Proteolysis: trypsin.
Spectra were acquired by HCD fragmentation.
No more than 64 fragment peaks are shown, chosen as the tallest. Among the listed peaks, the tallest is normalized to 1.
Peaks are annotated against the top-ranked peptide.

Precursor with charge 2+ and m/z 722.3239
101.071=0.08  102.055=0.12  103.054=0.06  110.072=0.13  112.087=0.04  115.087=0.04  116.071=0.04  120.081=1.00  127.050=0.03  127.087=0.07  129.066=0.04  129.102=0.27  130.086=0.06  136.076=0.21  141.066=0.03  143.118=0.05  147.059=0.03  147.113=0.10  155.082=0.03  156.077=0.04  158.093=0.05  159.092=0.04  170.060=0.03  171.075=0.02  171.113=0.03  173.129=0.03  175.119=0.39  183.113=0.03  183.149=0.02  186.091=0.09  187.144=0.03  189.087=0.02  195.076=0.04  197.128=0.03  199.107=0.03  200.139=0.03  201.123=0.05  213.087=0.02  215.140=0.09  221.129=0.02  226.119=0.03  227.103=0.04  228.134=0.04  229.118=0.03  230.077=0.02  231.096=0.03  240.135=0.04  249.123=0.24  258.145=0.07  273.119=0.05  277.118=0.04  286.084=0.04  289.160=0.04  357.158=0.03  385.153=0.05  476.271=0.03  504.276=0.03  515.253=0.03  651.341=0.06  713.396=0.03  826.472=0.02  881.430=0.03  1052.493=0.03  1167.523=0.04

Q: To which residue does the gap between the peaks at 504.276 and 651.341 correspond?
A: The match is phenylalanine (F): gap 147.065, residue mass 147.068.

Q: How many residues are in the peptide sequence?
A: 12 amino acid residues.

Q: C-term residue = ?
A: Arginine, written R.

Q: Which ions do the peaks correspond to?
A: 102.055 Imm-E | 112.087 Imm-R-NH3 | 120.081 Imm-F | 158.093 y(1)-NH3+ | 175.119 y(1)+ | 187.144 internal TL-CO | 197.128 internal TL-H2O | 201.123 internal LD-CO | 213.087 internal TE-H2O | 215.140 internal TL | 229.118 internal LD | 231.096 internal TE | 249.123 a(2)+ | 273.119 y(2)-NH3+ | 277.118 b(2)+ | 504.276 y(4)+ | 651.341 y(5)+ | 881.430 y(7)+ | 1052.493 y(9)+ | 1167.523 y(10)+

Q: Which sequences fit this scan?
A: FEDGNTEFTLDR (almost certain, 99%)